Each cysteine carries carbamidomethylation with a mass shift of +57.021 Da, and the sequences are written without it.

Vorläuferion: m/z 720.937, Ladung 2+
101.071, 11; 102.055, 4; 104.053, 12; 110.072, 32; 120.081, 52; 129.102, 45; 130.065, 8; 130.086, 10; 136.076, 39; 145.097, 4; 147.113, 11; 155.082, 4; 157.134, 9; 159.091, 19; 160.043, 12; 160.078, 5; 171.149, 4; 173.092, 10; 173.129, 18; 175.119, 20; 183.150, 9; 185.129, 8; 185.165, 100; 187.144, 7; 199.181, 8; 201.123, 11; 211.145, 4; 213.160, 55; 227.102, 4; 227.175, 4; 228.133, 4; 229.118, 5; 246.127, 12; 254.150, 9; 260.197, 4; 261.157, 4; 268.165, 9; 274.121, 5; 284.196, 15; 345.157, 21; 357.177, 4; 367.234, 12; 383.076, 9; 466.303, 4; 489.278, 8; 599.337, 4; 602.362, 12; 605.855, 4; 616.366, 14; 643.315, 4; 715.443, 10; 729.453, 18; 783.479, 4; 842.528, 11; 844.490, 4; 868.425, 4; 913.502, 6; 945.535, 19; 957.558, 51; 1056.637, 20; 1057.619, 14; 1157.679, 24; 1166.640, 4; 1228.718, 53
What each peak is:
y1 147.113
y2 260.197
y5 616.366
y6 729.453
y7 842.528
y8 957.558
y9 1056.637
y10 1157.679
y11 1228.718
b2 213.160
b3 284.196
b6 599.337
y1-H2O 129.102
y1-NH3 130.086
y11-H2O++ 605.855
b4-H2O 367.234
b5-H2O 466.303
a2 185.165
internal AT-CO 145.097
internal AT-H2O 155.082
internal IA-CO 157.134
internal AT 173.092
internal TV-CO 173.129
internal IA 185.129
internal LI-CO 199.181
internal TV 201.123
internal LI 227.175
internal IN 228.133
internal DL 229.118
internal INE 357.177
immonium E 102.055
Possible peptides:
1. VIATVDLINEILK	99%
Formula: C66H117N15O20 | Share of listed intensity explained: 58% | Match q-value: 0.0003 | Organism: Nematostella vectensis | Residues the ladder does not order: V1-I2, N9-I11

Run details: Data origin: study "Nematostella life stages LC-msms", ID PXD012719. Species: Nematostella vectensis. Proteins were subjected to digestion with trypsin. The instrument used was Q Exactive. Where isotope peaks gave a fragment's charge, it was converted to its singly charged m/z.